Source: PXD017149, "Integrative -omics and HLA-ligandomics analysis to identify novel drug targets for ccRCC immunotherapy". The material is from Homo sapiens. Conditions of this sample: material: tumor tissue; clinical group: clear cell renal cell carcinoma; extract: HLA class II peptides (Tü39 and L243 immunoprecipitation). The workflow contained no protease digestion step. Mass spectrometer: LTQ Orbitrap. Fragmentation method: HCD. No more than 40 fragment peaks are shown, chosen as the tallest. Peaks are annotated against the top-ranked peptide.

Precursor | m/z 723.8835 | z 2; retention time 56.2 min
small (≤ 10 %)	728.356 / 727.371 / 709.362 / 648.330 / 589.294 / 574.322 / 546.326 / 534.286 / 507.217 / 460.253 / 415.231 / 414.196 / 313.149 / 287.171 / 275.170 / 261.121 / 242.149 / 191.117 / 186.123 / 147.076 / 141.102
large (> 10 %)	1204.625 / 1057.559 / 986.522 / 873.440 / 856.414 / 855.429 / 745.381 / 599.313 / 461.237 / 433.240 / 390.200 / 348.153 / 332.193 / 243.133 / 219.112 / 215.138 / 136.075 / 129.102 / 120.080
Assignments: y_1 147.076 | y_2 275.170 | y_3 332.193 | y_4 433.240 | y_5 534.286 | y_6 648.330 | y_7 745.381 | y_8 873.440 | y_9 986.522 | y_10 1057.559 | y_11 1204.625 | b_2 243.133 | b_3 390.200 | b_4 461.237 | b_5 574.322 | y_4-H2O 415.231 | y_7-H2O 727.371 | y_7-NH3 728.356 | y_8-H2O 855.429 | y_8-NH3 856.414 | a_2 215.138 | a_5 546.326 | int. GK 186.123 | int. FA-CO 191.117 | int. FA 219.112 | int. IQ 242.149 | int. TGK 287.171 | int. PNT 313.149 | int. EFA 348.153 | int. PNTT 414.196 | int. FAIQ 460.253 | int. PNTTGK 599.313 | immonium F 120.080
Peptide matches:
#1 LEFAIQPNTTGKQ	99%
Mods: none
Elemental formula: C64H103N17O21
Theoretical neutral mass: 1445.7514 Da
Residues whose order the peaks leave open: L1-E2